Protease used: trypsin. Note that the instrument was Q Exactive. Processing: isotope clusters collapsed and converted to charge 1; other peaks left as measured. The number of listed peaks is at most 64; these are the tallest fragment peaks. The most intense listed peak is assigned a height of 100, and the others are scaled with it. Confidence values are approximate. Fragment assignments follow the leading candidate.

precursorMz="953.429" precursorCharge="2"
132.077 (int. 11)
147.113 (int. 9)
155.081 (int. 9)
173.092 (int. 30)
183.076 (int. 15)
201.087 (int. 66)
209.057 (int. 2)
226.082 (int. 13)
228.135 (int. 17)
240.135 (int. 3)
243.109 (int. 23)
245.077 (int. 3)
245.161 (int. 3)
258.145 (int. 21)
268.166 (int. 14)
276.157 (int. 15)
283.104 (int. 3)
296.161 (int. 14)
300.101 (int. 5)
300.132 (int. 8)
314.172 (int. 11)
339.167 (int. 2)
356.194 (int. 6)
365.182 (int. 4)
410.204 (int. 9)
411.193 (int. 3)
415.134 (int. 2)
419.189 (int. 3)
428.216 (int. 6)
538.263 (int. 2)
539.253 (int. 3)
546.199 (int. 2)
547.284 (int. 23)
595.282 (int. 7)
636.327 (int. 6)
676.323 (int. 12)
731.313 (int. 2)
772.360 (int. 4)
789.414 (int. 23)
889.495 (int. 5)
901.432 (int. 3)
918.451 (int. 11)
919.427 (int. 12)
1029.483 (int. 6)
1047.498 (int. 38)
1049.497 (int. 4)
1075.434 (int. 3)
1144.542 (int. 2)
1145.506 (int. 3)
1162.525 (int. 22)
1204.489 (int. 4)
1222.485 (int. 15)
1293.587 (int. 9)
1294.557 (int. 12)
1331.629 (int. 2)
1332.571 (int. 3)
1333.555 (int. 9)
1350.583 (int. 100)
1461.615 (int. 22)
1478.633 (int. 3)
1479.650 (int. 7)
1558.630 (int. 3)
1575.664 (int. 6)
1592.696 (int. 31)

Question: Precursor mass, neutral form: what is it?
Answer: With 1.00728 as the proton mass, (m/z − 1.00728) × 2 = 1904.843 Da.

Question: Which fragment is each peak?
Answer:
147.113,y1 +K
276.157,y2 +E
547.284,y4 +RD
676.323,y5 +E
789.414,y6 +L
918.451,y7 +E
1047.498,y8 +E
1162.525,y9 +D
1293.587,y10 +M
1350.583,y11 +G
1478.633,y12 +Q
1592.696,y13 +N
201.087,b2 +EA
314.172,b3 +I
428.216,b4 +N
258.145,y2-H2O
901.432,y7-NH3
1029.483,y8-H2O
1145.506,y9-NH3
1332.571,y11-H2O
1333.555,y11-NH3
1461.615,y12-NH3
731.313,y12-NH3^2
1575.664,y13-NH3
183.076,b2-H2O
296.161,b3-H2O
410.204,b4-H2O
411.193,b4-NH3
538.263,b5-H2O
539.253,b5-NH3
595.282,b6-H2O
173.092,a2
228.135,int IN
243.109,int NQ
245.077,int DE
300.132,int NQG
356.194,int INQ

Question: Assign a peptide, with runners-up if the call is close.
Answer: EAINQGMDEELERDEK
How sure: 99%
Competing matches: none found

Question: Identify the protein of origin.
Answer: Pyruvate dehydrogenase E1 component subunit beta, mitochondrial (Pdhb, Q9D051), residues 37 to 52.